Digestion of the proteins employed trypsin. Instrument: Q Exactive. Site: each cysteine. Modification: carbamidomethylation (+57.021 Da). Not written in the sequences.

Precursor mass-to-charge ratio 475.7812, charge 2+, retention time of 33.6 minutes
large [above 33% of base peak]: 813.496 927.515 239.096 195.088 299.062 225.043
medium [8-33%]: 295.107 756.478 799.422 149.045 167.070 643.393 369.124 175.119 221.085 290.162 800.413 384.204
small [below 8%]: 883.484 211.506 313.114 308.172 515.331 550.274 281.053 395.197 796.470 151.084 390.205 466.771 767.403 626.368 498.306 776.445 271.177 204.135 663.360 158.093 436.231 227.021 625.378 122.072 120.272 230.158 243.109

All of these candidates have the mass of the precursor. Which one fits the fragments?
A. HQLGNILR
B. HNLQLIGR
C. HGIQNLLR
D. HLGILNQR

C: HGIQNLLR. Ion types: b and y; matched: 7 for A, 3 for B, 11 for C and 5 for D.

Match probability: 0.99
Peaks accounted for:
813.496,y(7)
195.088,b(2)
756.478,y(6)
643.393,y(5)
175.119,y(1)
290.162,b(3)-18
308.172,b(3)
515.331,y(4)
550.274,b(5)
796.470,y(7)-17
466.771,precursor-18(2+)
626.368,y(5)-17
498.306,y(4)-17
776.445,b(7)
271.177,y(2)-17
663.360,b(6)
158.093,y(1)-17
436.231,b(4)